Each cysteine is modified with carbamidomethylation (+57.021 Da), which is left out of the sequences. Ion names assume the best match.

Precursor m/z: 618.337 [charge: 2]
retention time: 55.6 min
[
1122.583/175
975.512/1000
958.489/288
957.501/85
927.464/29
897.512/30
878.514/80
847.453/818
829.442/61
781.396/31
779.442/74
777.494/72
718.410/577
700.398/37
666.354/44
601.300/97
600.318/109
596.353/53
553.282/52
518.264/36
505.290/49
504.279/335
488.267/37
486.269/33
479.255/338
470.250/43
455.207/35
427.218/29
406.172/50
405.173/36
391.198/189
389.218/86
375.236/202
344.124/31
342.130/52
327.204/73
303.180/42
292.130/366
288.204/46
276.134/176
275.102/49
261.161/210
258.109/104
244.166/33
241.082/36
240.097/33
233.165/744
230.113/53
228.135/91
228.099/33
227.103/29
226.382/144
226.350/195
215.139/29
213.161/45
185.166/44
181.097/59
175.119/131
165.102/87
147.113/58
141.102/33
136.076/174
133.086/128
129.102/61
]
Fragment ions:
175.119 → y_1
288.204 → y_2
375.236 → y_3
504.279 → y_4
718.410 → y_6
847.453 → y_7
975.512 → y_8
1122.583 → y_9
261.161 → b_2
389.218 → b_3
518.264 → b_4
486.269 → y_4-H2O
700.398 → y_6-H2O
829.442 → y_7-H2O
957.501 → y_8-H2O
958.489 → y_8-NH3
479.255 → y_8-H2O²⁺
553.282 → y_9-NH3²⁺
601.300 → b_5-H2O
233.165 → a_2
215.139 → int TL
230.113 → int QE-CO
240.097 → int QE-H2O
258.109 → int QE
276.134 → int FQ
Assignment: LFQETLESLR
Match confidence: 99%
Molecular formula: C55H90N14O18
Source protein: Myosin-14 (MYH14, Q7Z406)
Observed mass: 1234.659 Da
Order not shown by the fragments: T5-L6

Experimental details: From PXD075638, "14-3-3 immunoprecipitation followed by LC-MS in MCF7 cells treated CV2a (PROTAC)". The sample was taken from Homo sapiens. The study tests whether a molecular glue-based PROTAC (CV2a), linking a 14-3-3/ERα stabilizer to a VHL ligand, stabilizes the 14-3-3/ERα complex in cells. MCF7 cells were treated with vehicle (DMSO) or 10 µM CV2a for 6 or 24 h, and endogenous 14-3-3 was immunoprecipitated and its interactors were profiled by label-free LC-MS/MS. The sample: strain: MCF7; material: cells; extract: pan-14-3-3 immunoprecipitation. Enzyme: trypsin. Fragmentation was carried out by HCD, with Orbitrap Exploris 480 as the instrument.